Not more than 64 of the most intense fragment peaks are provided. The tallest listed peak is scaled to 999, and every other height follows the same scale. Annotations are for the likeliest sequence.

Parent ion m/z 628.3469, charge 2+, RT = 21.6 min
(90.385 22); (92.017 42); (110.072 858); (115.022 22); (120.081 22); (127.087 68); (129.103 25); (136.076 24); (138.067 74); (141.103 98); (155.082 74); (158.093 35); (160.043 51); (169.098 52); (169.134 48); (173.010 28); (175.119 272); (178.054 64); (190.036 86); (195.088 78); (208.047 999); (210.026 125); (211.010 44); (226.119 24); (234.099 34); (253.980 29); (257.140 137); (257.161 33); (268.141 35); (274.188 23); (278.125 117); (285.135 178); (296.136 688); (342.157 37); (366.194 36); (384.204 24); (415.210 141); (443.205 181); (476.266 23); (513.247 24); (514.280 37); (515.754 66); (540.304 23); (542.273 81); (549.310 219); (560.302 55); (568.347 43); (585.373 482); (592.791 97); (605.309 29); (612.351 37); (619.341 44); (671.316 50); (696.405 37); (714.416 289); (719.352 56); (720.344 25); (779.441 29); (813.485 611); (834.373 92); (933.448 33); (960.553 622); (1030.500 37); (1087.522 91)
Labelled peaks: {"175.119": "y_1", "274.188": "y_2", "585.373": "y_5", "714.416": "y_6", "813.485": "y_7", "960.553": "y_8", "549.310": "y_9²⁺", "296.136": "b_3", "443.205": "b_4", "542.273": "b_5", "671.316": "b_6", "158.093": "y_1-NH3", "257.161": "y_2-NH3", "568.347": "y_5-NH3", "696.405": "y_6-H2O", "540.304": "y_9-H2O²⁺", "278.125": "b_3-H2O", "268.141": "a_3", "415.210": "a_4", "514.280": "a_5", "619.341": "precursor-H2O²⁺", "195.088": "int(GH)", "257.140": "int(HF-CO)", "285.135": "int(HF)", "342.157": "int(GHF)", "384.204": "int(HFV)", "513.247": "int(HFVE)", "110.072": "imm. H", "120.081": "imm. F"}
Leading candidate: TGHFVEPTIVR (0.99)
Mods: none
Chemical formula: C57H90N16O16
Calculated mass: 1254.6721 Da
Precursor error: +5.7 ppm
Matched intensity: 66%
Backbone bonds with an ion: 7 of 10
Species: Candidatus Nitrospira
Neutral mass: 1254.679 Da
Order not shown by the fragments: T1-G2, P7-I9

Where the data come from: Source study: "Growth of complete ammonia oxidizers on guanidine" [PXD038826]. Sampled organism(s): Candidatus Nitrospira inopinata. enzyme=trypsin. Run on Q Exactive HF, fragmented with HCD.